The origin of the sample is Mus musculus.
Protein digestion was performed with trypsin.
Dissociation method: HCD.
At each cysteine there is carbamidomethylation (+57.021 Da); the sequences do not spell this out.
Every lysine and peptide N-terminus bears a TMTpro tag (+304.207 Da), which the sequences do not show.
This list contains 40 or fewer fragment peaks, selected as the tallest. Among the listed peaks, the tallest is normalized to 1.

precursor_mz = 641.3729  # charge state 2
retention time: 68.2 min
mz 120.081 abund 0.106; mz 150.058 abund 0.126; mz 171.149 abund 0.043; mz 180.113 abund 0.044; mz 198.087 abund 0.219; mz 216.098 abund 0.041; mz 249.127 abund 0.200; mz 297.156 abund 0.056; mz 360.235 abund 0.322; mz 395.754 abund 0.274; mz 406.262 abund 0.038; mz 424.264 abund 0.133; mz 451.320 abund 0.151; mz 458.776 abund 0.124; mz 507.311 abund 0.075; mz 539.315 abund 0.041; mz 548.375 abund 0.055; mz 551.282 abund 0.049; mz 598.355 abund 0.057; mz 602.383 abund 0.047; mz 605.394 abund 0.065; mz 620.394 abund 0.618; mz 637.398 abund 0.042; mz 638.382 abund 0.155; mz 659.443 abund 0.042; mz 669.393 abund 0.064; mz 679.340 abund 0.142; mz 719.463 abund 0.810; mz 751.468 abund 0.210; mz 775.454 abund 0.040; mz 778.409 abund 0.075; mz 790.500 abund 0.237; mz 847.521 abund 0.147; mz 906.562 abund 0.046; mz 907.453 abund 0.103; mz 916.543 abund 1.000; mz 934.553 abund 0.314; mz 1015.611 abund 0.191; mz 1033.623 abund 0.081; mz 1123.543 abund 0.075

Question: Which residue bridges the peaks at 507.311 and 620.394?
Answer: Difference 113.083, in line with leucine or isoleucine (L/I) (residue mass 113.084).

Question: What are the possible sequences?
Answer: TTLVAGSVVM (prob. 99%)

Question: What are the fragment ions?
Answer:
150.058 → y1
198.087 → internal AGS-H2O
216.098 → internal AGS
249.127 → y2
406.262 → b1
507.311 → b2
602.383 → b3-H2O
620.394 → b3
719.463 → b4
790.500 → b5
847.521 → b6
906.562 → a7
916.543 → b7-H2O
934.553 → b7
1015.611 → b8-H2O
1033.623 → b8

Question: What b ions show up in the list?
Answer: b1, b2, b3, b4, b5, b6, b7 and b8.

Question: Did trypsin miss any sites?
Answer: No.

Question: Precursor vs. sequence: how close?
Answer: Theoretical m/z 641.3740; mass error -1.7 ppm.